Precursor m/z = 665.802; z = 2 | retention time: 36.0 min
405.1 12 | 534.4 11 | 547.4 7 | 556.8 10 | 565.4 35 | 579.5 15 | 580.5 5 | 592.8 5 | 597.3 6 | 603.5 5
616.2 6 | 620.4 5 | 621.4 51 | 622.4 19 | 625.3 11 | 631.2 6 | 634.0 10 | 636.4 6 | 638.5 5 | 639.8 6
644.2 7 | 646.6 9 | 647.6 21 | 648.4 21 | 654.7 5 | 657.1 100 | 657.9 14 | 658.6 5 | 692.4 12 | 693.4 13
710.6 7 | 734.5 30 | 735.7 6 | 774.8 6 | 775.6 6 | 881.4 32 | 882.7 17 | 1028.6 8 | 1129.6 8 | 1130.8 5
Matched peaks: 405.1 y3; 534.4 y4; 565.4 y9^2+; 579.5 b5-18; 580.5 b5-18 13C; 597.3 b5; 603.5 y5-18; 621.4 y5; 622.4 y5 13C; 657.1 prec-18^2+; 692.4 b6-18; 693.4 b6-17; 710.6 b6; 734.5 y6; 735.7 y6 13C; 881.4 y7; 1028.6 y8; 1129.6 y9; 1130.8 y9 13C
Likeliest peptide: SNTM[Oxidation]FISETER
Confidence: 0.99
Elemental formula: C54H87N15O22S; Monoisotopic mass: 1329.5871 Da; Intensity explained: 67%; Bond coverage: 7 of 10; Protein: Sentrin-specific protease 5 (SENP5, Q96HI0)

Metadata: The sample comes from Homo sapiens. The proteins had been digested by trypsin. How were the spectra acquired? On LTQ Orbitrap Velos, using CID. MS2 resolution: low (0.5 m/z tolerance).